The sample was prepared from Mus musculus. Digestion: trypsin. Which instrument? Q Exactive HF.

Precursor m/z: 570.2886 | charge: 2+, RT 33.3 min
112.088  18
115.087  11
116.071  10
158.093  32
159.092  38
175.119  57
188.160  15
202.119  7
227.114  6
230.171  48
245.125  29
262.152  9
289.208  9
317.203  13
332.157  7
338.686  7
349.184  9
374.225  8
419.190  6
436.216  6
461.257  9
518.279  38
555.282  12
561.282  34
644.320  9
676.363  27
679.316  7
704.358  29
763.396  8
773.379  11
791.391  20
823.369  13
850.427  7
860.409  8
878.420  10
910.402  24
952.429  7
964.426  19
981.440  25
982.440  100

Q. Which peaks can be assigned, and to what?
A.
* 175.12 = y1
* 230.17 = whole tag
* 518.28 = b4
* 159.09 = imm. W
* 561.28 = parent-H2O++
* 158.09 = y1-NH3
* 704.36 = b5
* 245.13 = y2-NH3
* 676.36 = a5
* 791.39 = b6
* 112.09 = imm. R-NH3
* 317.20 = b1
* 823.37 = y8
* 773.38 = b6-H2O
* 878.42 = b7
* 262.15 = y2
* 461.26 = b3
* 289.21 = a1
* 349.18 = y3
* 763.40 = a6
* 860.41 = b7-H2O
* 374.23 = b2
* 850.43 = a7
* 679.32 = y6
* 332.16 = y3-NH3
* 436.22 = y4
* 419.19 = y4-NH3

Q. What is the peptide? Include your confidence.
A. (tmt)-SGSGWSSSR (confident)